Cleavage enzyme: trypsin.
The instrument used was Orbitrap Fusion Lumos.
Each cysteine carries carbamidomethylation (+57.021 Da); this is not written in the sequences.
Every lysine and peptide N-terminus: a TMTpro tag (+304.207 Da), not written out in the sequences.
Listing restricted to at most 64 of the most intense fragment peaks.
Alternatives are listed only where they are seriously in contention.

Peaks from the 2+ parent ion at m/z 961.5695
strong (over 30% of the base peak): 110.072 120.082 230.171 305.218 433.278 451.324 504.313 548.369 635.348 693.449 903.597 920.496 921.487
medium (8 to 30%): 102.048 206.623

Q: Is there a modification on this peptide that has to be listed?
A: Nope.

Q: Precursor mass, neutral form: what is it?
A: The calculation (m/z − 1.00728) × 2 returns 1921.124 Da.

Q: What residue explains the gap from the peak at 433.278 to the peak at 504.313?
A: The residue matching the gap of 71.035 is alanine (A), residue mass 71.037.

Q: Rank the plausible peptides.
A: QAMGLDVPIIEK [99%]

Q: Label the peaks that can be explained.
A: 305.218 is intact tag | 433.278 is b1 | 451.324 is y1 | 504.313 is b2 | 635.348 is b3 | 693.449 is y3 | 903.597 is y5 | 920.496 is b6